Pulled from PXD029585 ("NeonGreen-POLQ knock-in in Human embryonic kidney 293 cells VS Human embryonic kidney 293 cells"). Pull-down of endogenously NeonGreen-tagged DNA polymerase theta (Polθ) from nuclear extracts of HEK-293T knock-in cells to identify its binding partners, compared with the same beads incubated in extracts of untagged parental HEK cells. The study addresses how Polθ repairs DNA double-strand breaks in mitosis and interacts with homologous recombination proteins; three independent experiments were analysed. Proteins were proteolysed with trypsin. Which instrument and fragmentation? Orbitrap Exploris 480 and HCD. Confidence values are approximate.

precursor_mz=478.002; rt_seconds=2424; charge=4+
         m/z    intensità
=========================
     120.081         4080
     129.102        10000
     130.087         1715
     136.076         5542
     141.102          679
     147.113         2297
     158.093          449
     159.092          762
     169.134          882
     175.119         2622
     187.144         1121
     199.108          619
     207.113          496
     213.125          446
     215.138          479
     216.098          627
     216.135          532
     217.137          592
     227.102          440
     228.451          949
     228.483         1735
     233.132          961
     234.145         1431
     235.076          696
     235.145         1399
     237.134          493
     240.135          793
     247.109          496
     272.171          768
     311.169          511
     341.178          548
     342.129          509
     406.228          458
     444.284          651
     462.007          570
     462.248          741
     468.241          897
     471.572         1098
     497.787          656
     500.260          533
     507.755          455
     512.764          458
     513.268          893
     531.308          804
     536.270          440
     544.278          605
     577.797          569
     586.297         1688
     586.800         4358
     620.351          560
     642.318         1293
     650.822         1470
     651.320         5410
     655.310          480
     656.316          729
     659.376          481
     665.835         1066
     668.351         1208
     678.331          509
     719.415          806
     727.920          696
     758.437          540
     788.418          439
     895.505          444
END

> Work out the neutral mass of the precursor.
1907.979 Da, the result of (m/z minus 1.00728) times 4.

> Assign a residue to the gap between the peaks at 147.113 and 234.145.
Observed difference: 87.032. Matching residue: serine (S). Residue mass: 87.032.

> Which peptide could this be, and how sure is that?
M(ox)LNAKPEDVHVQSPLSK
Probability correct: 0.99

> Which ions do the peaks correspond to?
y1-H2O at 129.102; y1-NH3 at 130.087; y1 at 147.113; y2-H2O at 216.135; a2 at 233.132; y2 at 234.145; b3-CH4SO at 311.169; y4 at 444.284; y9++ at 497.787; b9++ at 507.755; y5 at 531.308; y6 at 659.376; y12++ at 668.351; y7 at 758.437; y8 at 895.505

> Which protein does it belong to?
Sentrin-specific protease 7 (SENP7, Q9BQF6), residues 34 to 50.

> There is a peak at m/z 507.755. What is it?
The signal at m/z 507.755 is annotated b9++: the first 9 residues (MLNAKPEDV), charge 2+.

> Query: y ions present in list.
y1, y2, y4, y5, y6, y7, y8, y9 and y12.